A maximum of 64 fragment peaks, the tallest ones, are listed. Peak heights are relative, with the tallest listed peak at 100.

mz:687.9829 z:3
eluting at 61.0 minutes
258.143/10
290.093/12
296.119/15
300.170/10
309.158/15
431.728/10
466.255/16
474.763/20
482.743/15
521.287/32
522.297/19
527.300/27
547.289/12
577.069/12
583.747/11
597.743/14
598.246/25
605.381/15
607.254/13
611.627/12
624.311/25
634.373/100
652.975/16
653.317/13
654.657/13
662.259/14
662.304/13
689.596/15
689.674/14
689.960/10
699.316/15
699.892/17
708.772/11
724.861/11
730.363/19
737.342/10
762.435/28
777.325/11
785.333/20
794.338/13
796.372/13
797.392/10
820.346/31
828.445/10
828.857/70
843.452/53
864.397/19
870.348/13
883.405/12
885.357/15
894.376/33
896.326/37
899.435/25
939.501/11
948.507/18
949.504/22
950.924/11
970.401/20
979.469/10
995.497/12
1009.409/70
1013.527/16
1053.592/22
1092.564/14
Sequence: RFTAFPC[Carbamidomethyl]VLGC[Carbamidomethyl]EGFTSGR (confidence 60%)
Fragment ions:
ion	m/z
y(6)	624.31
y(9)	970.40
b(8)	979.47
b(9)	1092.56
y(14)-NH3++	785.33

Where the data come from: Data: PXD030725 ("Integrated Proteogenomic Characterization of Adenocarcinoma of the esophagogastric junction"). The biological material was derived from Homo sapiens. Enzyme used for proteolysis: trypsin. Tandem mass spectra were obtained on autoflex.